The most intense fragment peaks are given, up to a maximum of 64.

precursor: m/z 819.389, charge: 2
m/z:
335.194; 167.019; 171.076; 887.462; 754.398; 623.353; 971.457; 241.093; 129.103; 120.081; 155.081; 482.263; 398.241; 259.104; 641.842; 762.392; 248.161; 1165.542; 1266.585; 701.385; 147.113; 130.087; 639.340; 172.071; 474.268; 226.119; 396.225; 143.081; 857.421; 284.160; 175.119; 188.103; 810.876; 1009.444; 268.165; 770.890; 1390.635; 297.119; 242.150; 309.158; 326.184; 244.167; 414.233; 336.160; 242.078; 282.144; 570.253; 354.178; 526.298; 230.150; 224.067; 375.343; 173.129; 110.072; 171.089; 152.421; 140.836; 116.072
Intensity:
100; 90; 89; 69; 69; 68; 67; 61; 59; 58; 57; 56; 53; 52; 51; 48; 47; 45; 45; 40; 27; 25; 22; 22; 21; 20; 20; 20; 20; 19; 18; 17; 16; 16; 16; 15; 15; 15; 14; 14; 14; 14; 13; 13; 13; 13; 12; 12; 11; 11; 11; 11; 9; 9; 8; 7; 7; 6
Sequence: GNSLTGHNNNFFSTK (secure)
Mods: none; Bonds covered: 11 of 14; From protein: Ficolin-1 (FCN1, O00602); Position in protein: 245-259; Taxon: Homo sapiens; Neutral mass: 1636.763 Da
Peak assignments:
  110.072 immonium H
  120.081 immonium F
  129.103 y1-H2O
  130.087 y1-NH3
  147.113 y1
  172.071 b2
  230.150 y2-H2O
  241.093 b3-H2O
  242.078 b3-NH3
  248.161 y2
  259.104 b3
  335.194 y3
  354.178 b4-H2O
  482.263 y4
  570.253 b11-NH3(2+)
  810.876 precursor-NH3(2+)
  857.421 y7
  971.457 y8
  1009.444 b10
  1165.542 y10
  1266.585 y11

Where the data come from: The analysed material came from Homo sapiens. Fragmentation technique: HCD.